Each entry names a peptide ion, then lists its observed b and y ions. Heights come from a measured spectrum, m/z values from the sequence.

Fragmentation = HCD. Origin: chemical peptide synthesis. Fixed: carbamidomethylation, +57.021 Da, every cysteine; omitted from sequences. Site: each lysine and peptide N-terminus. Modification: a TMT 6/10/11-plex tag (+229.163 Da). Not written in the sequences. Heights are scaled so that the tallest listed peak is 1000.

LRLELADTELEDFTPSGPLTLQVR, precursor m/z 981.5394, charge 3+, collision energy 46
175.119;290 [y1]
250.181;60 [b2++]
274.187;80 [y2]
306.723;10 [b3++]
343.254;130 [b1]
371.245;250 [b4++]
402.246;70 [y3]
427.787;60 [b5++]
463.305;100 [b6++]
499.355;90 [b2]
515.330;100 [y4]
520.819;1000 [b7++]
534.314;10 [y10++]
571.343;180 [b8++]
612.439;20 [b3]
616.378;140 [y5]
635.864;350 [b9++]
692.406;60 [b10++]
729.462;60 [y6]
741.482;130 [b4]
756.927;30 [b11++]
814.441;70 [b12++]
826.515;110 [y7]
854.566;50 [b5]
883.536;170 [y8]
925.603;60 [b6]
970.568;170 [y9]
1040.630;350 [b7]
1067.621;310 [y10]
1141.678;40 [b8]
1168.668;30 [y11]
1270.720;100 [b9]
1315.737;20 [y12]
1512.847;10 [b11]
1627.874;30 [b12]

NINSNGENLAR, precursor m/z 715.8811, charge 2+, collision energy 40
175.119;1000 [y1]
246.156;90 [y2]
344.213;690 [b1]
457.297;220 [b2]
473.283;190 [y4]
571.340;200 [b3]
658.372;160 [b4]
659.347;110 [y6]
772.415;150 [b5]
773.390;80 [y7]
829.437;140 [b6]
860.422;90 [y8]
958.479;150 [b7]
974.465;150 [y9]
1072.522;140 [b8]
1087.549;80 [y10]
1256.643;70 [b10]

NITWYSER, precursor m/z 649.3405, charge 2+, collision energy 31
175.119;1000 [y1]
344.213;380 [b1]
391.194;60 [y3]
457.297;340 [b2]
554.257;70 [y4]
558.345;410 [b3]
740.336;80 [y5]
744.424;590 [b4]
841.384;410 [y6]
907.488;450 [b5]
954.468;300 [y7]
994.520;280 [b6]
1123.562;450 [b7]

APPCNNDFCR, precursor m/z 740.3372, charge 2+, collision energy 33
175.119;120 [y1]
301.207;790 [b1]
335.150;30 [y2]
398.260;80 [b2]
482.218;410 [y3]
493.184;10 [y7++]
541.711;180 [y8++]
590.237;970 [y9++]
597.245;30 [y4]
655.344;40 [b4]
711.288;30 [y5]
769.386;30 [b5]
825.331;60 [y6]
883.429;10 [b6]
985.361;80 [y7]
998.456;180 [b7]
1082.414;210 [y8]
1145.525;40 [b8]
1179.467;1000 [y9]
1305.555;50 [b9]

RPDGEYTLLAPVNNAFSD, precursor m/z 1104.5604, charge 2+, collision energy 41
134.045;33 [y1]
221.077;152 [y2]
368.145;33 [y3]
386.271;413 [b1]
483.324;43 [b2]
598.351;1000 [b3]
637.851;565 [b9++]
655.372;33 [b4]
673.369;326 [b10++]
721.896;33 [b11++]
771.430;22 [b12++]
784.415;120 [b5]
828.451;33 [b13++]
947.478;54 [b6]
1048.526;152 [b7]
1161.610;250 [b8]
1274.694;239 [b9]
1345.731;174 [b10]

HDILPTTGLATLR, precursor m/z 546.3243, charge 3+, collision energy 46
175.119;140 [y1]
184.118;60 [b1++]
241.632;120 [b2++]
288.203;20 [y2]
298.174;20 [b3++]
367.229;170 [b1]
389.251;30 [y3]
460.288;70 [y4]
482.256;1000 [b2]
573.372;30 [y5]
595.340;220 [b3]
630.393;70 [y6]
708.424;60 [b4]
731.441;70 [y7]
832.489;50 [y8]
929.541;50 [y9]

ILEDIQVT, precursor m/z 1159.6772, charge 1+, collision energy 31
343.254;190 [b1]
456.338;150 [b2]
585.381;180 [b3]
700.408;1000 [b4]
813.492;370 [b5]
941.551;680 [b6]
1040.619;280 [b7]